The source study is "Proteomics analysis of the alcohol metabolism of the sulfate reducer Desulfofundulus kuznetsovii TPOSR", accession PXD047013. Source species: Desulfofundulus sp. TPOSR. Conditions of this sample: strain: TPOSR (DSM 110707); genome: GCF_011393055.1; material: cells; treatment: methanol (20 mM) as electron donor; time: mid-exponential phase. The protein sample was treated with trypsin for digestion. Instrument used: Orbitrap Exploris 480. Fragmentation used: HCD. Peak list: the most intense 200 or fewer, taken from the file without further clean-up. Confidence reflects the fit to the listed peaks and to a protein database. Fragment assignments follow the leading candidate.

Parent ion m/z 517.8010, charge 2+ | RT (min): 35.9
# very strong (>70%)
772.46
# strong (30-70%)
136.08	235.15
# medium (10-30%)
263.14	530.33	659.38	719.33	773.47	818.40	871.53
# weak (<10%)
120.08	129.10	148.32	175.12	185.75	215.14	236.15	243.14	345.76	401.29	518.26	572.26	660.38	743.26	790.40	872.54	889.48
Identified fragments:
y_1 +R: 175.12
y_3 +LL: 401.29
y_4 +E: 530.33
y_5 +E: 659.38
y_6 +L: 772.46
y_7 +V: 871.53
b_2 +YV: 263.14
a_2: 235.15
internal-LE-28: 215.14
internal-LE: 243.14
Imm-Y: 136.08
a_2 iso1: 236.15
y_5 iso1: 660.38
y_6 iso1: 773.47
y_7 iso1: 872.54
Best hit: YVLEELLR
Match confidence: almost certain, 99%
PTMs: none; Calculated mass: 1033.5808 Da; Intensity explained: 83%; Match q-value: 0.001; Precursor neutral mass: 1033.587 Da